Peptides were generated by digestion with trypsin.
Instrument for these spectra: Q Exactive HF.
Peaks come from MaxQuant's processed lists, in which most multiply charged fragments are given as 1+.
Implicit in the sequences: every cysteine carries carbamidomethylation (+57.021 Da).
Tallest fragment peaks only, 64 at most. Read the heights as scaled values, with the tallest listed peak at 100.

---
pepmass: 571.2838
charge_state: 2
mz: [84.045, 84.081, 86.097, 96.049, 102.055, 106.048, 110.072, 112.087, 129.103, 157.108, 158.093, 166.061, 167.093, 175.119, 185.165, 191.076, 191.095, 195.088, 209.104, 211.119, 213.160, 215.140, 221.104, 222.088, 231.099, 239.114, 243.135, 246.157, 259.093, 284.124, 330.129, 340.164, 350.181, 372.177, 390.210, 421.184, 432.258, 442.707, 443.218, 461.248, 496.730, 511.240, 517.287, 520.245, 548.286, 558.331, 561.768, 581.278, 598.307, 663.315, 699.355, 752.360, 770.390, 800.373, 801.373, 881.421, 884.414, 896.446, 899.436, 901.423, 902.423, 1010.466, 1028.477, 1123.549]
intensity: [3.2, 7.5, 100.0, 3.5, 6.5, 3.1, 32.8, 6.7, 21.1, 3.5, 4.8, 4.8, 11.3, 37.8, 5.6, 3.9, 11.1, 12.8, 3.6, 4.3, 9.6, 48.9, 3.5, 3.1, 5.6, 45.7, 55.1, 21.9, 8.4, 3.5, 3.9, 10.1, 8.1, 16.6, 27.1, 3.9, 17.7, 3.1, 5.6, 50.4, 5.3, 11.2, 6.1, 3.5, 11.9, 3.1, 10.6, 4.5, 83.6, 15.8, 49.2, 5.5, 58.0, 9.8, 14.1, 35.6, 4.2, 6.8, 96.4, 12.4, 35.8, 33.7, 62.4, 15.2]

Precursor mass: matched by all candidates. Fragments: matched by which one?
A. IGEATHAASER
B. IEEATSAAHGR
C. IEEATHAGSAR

IEEATHAGSAR, option C. Number of matched b and y ions: 2 for A, 10 for B and 14 for C.

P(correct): 0.99
Assigned peaks:
84.05 → imm(E-H2O)
86.10 → imm(L/I)
102.06 → imm(E)
110.07 → imm(H)
112.09 → imm(R-NH3)
157.11 → y1-H2O
158.09 → y1-NH3
175.12 → y1
209.10 → int(HA)
211.12 → int(TH-CO)
215.14 → a2
221.10 → int(TH-H2O)
231.10 → int(EE-CO)
239.11 → int(TH)
243.14 → b2
246.16 → y2
259.09 → int(EE)
330.13 → int(EEA)
350.18 → y7++
372.18 → b3
390.21 → y4
443.22 → b4
461.25 → y5
581.28 → y6-NH3
598.31 → y6
663.32 → b6-H2O
699.36 → y7
752.36 → b7
770.39 → y8
881.42 → y9-H2O
899.44 → y9
1010.47 → y10-H2O
1028.48 → y10